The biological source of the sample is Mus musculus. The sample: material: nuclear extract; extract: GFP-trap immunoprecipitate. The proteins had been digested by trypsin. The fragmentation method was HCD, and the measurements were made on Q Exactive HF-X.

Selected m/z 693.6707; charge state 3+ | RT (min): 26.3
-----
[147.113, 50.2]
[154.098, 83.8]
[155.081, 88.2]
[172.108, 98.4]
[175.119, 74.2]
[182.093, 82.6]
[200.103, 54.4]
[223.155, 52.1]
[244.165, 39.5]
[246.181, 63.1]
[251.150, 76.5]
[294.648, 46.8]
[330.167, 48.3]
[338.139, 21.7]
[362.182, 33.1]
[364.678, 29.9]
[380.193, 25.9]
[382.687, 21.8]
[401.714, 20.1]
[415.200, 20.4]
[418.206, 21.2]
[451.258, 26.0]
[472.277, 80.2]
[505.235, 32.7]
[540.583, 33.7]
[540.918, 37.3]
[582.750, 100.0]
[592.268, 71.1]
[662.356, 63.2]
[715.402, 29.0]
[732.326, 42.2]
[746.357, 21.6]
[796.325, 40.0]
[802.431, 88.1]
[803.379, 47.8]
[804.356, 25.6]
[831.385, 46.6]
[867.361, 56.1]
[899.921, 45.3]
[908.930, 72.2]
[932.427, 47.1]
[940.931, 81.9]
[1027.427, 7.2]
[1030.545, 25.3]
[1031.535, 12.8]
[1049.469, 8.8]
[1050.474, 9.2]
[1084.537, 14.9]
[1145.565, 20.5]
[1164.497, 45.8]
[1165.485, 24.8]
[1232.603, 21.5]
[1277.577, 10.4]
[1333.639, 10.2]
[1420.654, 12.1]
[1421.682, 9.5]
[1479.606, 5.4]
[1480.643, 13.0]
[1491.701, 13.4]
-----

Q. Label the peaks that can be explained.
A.
- 147.113: y1
- 223.155: a2
- 246.181: y2
- 251.150: b2
- 294.648: b5++
- 330.167: b6++
- 362.182: b3-H2O
- 364.678: b7-H2O++
- 380.193: b3
- 401.714: y7++
- 415.200: b8-H2O++
- 472.277: y4
- 582.750: b11++
- 715.402: y6
- 746.357: b7
- 802.431: y7
- 1030.545: y9
- 1049.469: b10
- 1050.474: b10 M+1
- 1145.565: y10
- 1164.497: b11
- 1232.603: y11
- 1277.577: b12
- 1333.639: y12
- 1491.701: y14

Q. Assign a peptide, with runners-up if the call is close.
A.
  HLEHAASTSDDLSDKPEVK	99%

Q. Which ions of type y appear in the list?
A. y1, y2, y4, y6, y7, y9, y10, y11, y12 and y14.